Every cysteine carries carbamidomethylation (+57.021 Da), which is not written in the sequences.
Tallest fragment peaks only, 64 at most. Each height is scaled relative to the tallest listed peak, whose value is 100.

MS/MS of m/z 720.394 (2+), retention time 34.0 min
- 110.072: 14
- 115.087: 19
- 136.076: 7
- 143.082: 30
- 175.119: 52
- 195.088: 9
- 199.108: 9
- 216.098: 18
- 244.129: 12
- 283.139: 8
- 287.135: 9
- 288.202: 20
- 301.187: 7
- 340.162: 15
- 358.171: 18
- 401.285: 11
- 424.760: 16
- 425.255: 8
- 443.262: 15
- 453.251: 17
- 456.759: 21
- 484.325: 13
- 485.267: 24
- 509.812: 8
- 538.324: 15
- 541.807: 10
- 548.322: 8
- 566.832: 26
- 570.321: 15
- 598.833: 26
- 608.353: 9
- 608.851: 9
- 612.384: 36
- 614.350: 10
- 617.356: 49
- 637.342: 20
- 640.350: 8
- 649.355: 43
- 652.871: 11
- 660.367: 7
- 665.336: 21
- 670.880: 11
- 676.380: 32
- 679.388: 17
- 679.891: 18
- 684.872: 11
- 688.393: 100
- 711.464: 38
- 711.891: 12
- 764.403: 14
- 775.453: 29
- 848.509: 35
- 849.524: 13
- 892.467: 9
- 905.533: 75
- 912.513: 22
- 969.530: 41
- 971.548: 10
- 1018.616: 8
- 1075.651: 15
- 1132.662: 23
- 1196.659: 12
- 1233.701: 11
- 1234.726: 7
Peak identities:
| m/z | ion |
|---|---|
| 175.12 | y(1) |
| 288.20 | y(2) |
| 401.29 | y(3) |
| 548.32 | y(4) |
| 676.38 | y(5) |
| 775.45 | y(6) |
| 912.51 | y(7) |
| 456.76 | y(7)(2+) |
| 969.53 | y(8) |
| 485.27 | y(8)(2+) |
| 541.81 | y(9)(2+) |
| 570.32 | y(10)(2+) |
| 1196.66 | y(11) |
| 598.83 | y(11)(2+) |
| 649.36 | y(12)(2+) |
| 684.87 | y(13)(2+) |
| 143.08 | b(2) |
| 244.13 | b(3) |
| 358.17 | b(5) |
| 665.34 | b(8) |
| 764.40 | b(9) |
| 892.47 | b(10) |
| 484.33 | y(4)-CH4SO |
| 612.38 | y(5)-CH4SO |
| 848.51 | y(7)-CH4SO |
| 424.76 | y(7)-CH4SO(2+) |
| 905.53 | y(8)-CH4SO |
| 1018.62 | y(9)-CH4SO |
| 509.81 | y(9)-CH4SO(2+) |
| 538.32 | y(10)-CH4SO(2+) |
| 1132.66 | y(11)-CH4SO |
| 566.83 | y(11)-CH4SO(2+) |
| 1233.70 | y(12)-CH4SO |
| 617.36 | y(12)-CH4SO(2+) |
| 640.35 | y(12)-H2O(2+) |
| 652.87 | y(13)-CH4SO(2+) |
| 283.14 | b(4)-H2O |
| 340.16 | b(5)-H2O |
| 453.25 | b(6)-H2O |
| 115.09 | a(2) |
| 637.34 | a(8) |
| 688.39 | precursor-CH4SO(2+) |
| 195.09 | int GH |
| 216.10 | int TGG |
| 287.14 | int ATGG |
| 110.07 | immonium H |
Best hit: AATGGLGHVQM(+15.99)ILR
Conf.: confident, 99%
Close rivals: none close
Calculated mass: 1438.7715 Da | Cleavages seen: 13 of 13 | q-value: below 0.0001 | Protein's organism: Frankia alni | Precursor neutral mass: 1438.773 Da

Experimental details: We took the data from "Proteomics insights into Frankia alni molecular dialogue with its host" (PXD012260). The material is from Frankia alni ACN14a. Sample details: strain: ACN14a. Protease used: trypsin. Spectra from Q Exactive.